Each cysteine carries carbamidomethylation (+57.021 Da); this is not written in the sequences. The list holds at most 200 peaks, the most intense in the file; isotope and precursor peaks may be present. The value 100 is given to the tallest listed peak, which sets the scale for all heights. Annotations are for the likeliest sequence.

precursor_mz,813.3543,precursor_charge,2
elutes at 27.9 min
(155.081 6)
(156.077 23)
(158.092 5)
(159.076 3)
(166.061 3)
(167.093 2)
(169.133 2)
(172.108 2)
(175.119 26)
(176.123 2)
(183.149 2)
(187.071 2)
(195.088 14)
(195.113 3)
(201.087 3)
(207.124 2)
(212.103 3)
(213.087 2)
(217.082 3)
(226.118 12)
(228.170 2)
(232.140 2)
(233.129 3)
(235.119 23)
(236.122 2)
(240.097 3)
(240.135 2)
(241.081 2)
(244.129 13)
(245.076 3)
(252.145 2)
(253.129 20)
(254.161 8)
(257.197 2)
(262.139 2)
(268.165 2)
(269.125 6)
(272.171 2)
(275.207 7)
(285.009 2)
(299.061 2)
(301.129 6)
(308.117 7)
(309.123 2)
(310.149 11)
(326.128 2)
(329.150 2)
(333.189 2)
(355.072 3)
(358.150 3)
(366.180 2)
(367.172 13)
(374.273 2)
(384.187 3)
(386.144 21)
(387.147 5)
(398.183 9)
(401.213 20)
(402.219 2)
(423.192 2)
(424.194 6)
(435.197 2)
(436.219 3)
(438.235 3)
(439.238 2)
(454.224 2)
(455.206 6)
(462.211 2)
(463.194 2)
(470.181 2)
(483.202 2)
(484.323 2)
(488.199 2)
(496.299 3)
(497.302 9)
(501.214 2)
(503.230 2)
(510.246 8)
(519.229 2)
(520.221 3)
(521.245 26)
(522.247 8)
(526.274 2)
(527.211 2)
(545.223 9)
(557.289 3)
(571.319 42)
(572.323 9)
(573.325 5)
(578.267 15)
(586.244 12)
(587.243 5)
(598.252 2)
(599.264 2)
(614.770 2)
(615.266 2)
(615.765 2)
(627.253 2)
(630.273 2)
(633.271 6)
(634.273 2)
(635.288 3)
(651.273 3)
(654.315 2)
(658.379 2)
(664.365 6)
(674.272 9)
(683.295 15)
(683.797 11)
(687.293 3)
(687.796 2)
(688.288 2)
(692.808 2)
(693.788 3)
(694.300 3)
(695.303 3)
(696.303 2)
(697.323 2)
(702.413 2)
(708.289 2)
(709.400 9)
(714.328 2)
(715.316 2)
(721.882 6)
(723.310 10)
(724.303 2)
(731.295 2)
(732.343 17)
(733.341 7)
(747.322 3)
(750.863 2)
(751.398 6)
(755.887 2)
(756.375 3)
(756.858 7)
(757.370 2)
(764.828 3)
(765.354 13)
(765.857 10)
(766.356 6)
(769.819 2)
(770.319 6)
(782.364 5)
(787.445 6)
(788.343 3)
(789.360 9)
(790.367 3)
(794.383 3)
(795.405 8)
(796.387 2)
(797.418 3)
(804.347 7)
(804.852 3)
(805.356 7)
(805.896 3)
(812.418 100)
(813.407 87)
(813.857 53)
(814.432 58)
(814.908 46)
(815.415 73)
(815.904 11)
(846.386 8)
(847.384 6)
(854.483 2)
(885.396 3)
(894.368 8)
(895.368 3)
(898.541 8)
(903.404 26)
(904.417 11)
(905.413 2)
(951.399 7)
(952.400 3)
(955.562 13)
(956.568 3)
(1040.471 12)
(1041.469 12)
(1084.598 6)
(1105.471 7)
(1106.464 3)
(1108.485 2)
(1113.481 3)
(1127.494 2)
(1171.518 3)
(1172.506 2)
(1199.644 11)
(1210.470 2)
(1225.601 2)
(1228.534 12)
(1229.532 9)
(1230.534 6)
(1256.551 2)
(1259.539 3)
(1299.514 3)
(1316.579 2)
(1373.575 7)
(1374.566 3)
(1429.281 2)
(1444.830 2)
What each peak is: 156.077 (y1 +H), 253.129 (y2 +P), 310.149 (y3 +G), 367.172 (y4 +G), 424.194 (y5 +G), 521.245 (y6 +P), 578.267 (y7 +G), 635.288 (y8 +G), 732.343 (y9 +P), 789.360 (y10 +G), 846.386 (y11 +G), 903.404 (y12 +G), 1040.471 (y13 +H), 1171.518 (y14 +M), 1228.534 (y15 +G), 614.770 (y15(2+)), 683.295 (y16(2+) +H), 764.828 (y17(2+) +Y), 398.183 (b3 +PYH), 455.206 (b4 +G), 586.244 (b5 +M), 723.310 (b6 +H), 894.368 (b9 +GGG), 1105.471 (b12 +PGG), 1259.539 (b14 +PG), 630.273 (b14(2+)), 1373.575 (b16 +GG), 687.293 (b16(2+)), 235.119 (y2-H2O), 233.129 (a2), 804.347 (precursor-H2O(2+)), 212.103 (int GGP), 269.125 (int GGGP), 326.128 (int HGM), 358.150 (int YHG), 366.180 (int PGGPG), 236.122 (y2-H2O M+1), 522.247 (y6 M+1), 587.243 (b5 M+1), 615.266 (y15(2+) M+1), 615.765 (y15(2+) M+2), 683.797 (y16(2+) M+1), 687.796 (b16(2+) M+1), 733.341 (y9 M+1), 790.367 (y10 M+1), 804.852 (precursor-H2O(2+) M+1), 847.384 (y11 M+1), 895.368 (b9 M+1), 1041.469 (y13 M+1), 1229.532 (y15 M+1), 1230.534 (y15 M+2)
Peptide call: PYHGMHGGGPGGPGGGPH (99%)
Modified residues: none | Molecular formula: C70H96N24O20S | Monoisotopic mass: 1624.6953 Da | Mass error: -0.8 ppm | Cleavages seen: 17 of 17 | Protein match: Splicing factor 1 (SF1, Q15637) | Residues: 378-395 | Species: Homo sapiens

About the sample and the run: Sample organism: Homo sapiens. Recorded for this sample: strain: HEK-293; material: cells; method: Q Exactive shotgun LC-MS/MS. Fragmentation by HCD.